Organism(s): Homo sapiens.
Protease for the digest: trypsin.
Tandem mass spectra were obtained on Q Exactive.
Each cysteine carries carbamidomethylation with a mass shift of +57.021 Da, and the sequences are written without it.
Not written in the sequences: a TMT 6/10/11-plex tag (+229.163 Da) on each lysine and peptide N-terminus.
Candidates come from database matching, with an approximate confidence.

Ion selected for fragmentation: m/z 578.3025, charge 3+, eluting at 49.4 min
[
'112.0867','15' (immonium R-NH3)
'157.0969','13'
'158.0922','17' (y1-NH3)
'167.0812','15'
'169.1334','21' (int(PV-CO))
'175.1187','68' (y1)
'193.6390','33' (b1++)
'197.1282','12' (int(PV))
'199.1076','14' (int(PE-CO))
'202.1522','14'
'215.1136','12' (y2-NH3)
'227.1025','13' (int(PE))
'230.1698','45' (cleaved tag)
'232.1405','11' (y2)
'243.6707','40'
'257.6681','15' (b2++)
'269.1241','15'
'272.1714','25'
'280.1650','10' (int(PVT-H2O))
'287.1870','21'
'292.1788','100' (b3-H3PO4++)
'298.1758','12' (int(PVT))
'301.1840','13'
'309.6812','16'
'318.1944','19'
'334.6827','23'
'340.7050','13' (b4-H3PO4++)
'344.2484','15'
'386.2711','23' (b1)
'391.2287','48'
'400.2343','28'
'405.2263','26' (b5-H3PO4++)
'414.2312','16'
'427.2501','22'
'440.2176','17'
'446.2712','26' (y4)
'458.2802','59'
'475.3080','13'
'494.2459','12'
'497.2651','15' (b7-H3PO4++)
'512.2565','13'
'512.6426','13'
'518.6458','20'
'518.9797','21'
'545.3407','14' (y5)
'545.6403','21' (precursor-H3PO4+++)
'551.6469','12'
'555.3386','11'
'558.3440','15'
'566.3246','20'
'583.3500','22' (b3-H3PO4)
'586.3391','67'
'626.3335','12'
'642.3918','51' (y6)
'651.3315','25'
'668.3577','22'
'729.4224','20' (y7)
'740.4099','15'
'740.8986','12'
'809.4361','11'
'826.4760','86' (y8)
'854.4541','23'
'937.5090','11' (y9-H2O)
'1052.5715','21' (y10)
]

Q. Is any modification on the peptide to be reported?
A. Yes (phosphorylation on S3).

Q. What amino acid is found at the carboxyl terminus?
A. R = arginine.

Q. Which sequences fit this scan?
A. RQS[Phospho]PEPSPVTLGR
Assignment confidence: firm, 99%
Other contenders: none found